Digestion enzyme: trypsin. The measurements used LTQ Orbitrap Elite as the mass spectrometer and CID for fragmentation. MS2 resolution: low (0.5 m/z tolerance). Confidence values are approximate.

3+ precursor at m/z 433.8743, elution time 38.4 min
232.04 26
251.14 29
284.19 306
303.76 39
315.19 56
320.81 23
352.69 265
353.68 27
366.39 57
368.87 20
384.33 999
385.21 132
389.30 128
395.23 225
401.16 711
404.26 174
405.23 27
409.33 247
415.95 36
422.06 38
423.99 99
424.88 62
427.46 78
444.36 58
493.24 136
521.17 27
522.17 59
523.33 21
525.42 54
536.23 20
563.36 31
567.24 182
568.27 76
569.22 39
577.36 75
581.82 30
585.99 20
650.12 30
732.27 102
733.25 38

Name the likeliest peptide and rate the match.
HLLETHSS(ph)PAK (85%) / HLLETHS(ph)SPAK (10%)

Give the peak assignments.
y4-H3PO4 at 384.33, parent-H3PO4^3+ at 401.16, b10-H3PO4^3+ at 352.69, y7-H2O^2+ at 395.23, y7^2+ at 404.26, b4 or b8^2+ at 493.24, y4-H3PO4 13C at 385.21, b10^2+ at 577.36, b8-H3PO4^2+ at 444.36, b6^2+ at 366.39, y3 at 315.19, y9^2+ at 525.42, y10^2+ at 581.82, b2 at 251.14

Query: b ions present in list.
b2, b6 and b10.

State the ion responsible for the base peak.
m/z 384.33 is assigned as y4-H3PO4, that is, the last 4 residues (SPAK), charge 1+ after loss of phosphoric acid.

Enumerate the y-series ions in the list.
y3, y7, y9 and y10.

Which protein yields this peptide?
Aftiphilin (Aftph, Q80WT5), residues 673 to 683.